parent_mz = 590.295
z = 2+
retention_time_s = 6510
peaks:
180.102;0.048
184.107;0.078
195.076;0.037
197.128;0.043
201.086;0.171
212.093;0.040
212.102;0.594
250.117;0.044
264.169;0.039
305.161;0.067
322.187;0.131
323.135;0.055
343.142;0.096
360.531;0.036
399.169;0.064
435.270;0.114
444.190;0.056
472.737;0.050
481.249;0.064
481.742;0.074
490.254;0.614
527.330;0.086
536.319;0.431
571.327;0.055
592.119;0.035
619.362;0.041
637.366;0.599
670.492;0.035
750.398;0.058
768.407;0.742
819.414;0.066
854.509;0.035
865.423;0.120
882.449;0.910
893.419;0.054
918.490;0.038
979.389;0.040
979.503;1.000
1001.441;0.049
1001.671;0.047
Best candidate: AEPNMTTIFR, confident, 99%
Matched intensity: 86%
Organism: Chlorobaculum tepidum
Observed mass: 1178.575 Da
Residues the ladder does not order: A1-E2, F9-R10
Fragment annotation: 184.107 (int(PN-CO)), 201.086 (b2), 212.102 (int(PN)), 305.161 (y2-NH3), 322.187 (y2), 343.142 (int(PNM)), 435.270 (y3), 444.190 (int(PNMT)), 481.249 (y8-H2O++), 481.742 (y8-NH3++), 490.254 (y8++), 536.319 (y4), 619.362 (y5-H2O), 637.366 (y5), 750.398 (y6-H2O), 768.407 (y6), 865.423 (y7-NH3), 882.449 (y7), 979.503 (y8)

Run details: This one is from Chlorobaculum tepidum TLS. Conditions of this sample: material: whole cell lysate; time: 40 hours post incubation. The digest was prepared with trypsin. Fragmentation was done with HCD.